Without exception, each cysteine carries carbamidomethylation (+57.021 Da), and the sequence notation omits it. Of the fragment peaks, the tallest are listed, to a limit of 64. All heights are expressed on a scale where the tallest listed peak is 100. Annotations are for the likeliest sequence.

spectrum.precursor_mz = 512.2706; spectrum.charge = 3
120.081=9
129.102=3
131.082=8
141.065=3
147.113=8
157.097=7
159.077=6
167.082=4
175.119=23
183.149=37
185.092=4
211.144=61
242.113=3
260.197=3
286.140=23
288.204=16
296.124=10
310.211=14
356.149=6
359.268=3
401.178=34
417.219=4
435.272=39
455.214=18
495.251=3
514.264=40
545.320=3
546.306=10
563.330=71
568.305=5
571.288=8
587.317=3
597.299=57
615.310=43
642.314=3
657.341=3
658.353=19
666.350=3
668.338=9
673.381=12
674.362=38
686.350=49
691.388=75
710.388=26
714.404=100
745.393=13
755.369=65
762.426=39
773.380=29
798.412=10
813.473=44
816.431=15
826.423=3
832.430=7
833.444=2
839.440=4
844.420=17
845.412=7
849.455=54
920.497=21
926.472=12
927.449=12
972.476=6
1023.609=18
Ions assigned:
175.119 → y1 +R
288.204 → y2 +L
435.272 → y3 +F
563.330 → y4 +Q
691.388 → y5 +Q
762.426 → y6 +A
849.455 → y7 +S
920.497 → y8 +A
401.178 → b3 +RED
514.264 → b4 +L
615.310 → b5 +T
686.350 → b6 +A
773.380 → b7 +S
844.420 → b8 +A
972.476 → b9 +Q
545.320 → y4-H2O
546.306 → y4-NH3
674.362 → y5-NH3
745.393 → y6-NH3
832.430 → y7-NH3
597.299 → b5-H2O
668.338 → b6-H2O
755.369 → b7-H2O
587.317 → a5
658.353 → a6
131.082 → internal AS-CO
141.065 → internal AS-H2O
159.077 → internal AS
120.081 → imm F
Matches:
- REDLTASAQQFLR, 99%
Chemical formula: C65H107N21O22; Precursor mass error: +0.0 ppm; Matched intensity: 62%; Order taken from the database: R1-D3

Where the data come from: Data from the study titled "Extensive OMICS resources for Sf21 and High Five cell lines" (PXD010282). The study covers Spodoptera frugiperda and Trichoplusia ni. Sample details: strain: High Five; material: cells; extract: tryptic peptides, high pH reversed-phase prefractionated; method: MaxQuant Andromeda peak list, HCD FTMS. Cleavage enzyme: trypsin. Charge deconvolution was applied to those fragments whose charge was readable.